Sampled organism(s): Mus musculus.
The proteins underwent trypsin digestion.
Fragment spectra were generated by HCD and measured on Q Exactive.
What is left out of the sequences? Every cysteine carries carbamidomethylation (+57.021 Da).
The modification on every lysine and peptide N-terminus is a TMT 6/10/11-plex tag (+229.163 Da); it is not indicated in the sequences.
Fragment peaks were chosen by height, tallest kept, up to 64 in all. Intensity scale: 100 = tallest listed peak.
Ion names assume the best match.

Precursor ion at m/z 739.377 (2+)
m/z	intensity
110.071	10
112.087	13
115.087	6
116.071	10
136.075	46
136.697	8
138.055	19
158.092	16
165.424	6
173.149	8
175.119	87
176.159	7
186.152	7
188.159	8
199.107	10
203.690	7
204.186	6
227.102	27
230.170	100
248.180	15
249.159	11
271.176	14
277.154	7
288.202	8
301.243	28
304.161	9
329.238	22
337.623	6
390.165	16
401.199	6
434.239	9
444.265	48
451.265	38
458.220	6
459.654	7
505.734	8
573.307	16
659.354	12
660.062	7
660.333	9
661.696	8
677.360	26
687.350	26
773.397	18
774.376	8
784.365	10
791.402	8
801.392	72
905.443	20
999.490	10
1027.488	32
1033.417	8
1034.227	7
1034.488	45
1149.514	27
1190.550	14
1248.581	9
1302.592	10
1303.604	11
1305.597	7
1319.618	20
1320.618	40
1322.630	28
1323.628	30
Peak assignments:
175.119: y_1
288.202: y_2
451.265: y_3
677.360: y_5
791.402: y_6
905.443: y_7
1034.488: y_8
1149.514: y_9
329.238: b_1
444.265: b_2
573.307: b_3
687.350: b_4
801.392: b_5
1027.488: b_7
1190.550: b_8
158.092: y_1-NH3
271.176: y_2-NH3
434.239: y_3-NH3
659.354: y_5-H2O
660.333: y_5-NH3
773.397: y_6-H2O
774.376: y_6-NH3
784.365: b_5-NH3
301.243: a_1
999.490: a_7
199.107: int(PE-CO)
227.102: int(PE)
249.159: int(YL-CO)
277.154: int(YL)
390.165: int(PEY)
112.087: Imm-R-NH3
136.075: Imm-Y
230.170: whole tag
Proposed sequence: VDENNPEYLR
Conf.: 99%
Bond coverage: 8 of 9
Protein: Alpha-adducin (Add1, Q9QYC0)
Location: 28-37
Order not fixed by the main ion series: P6-E7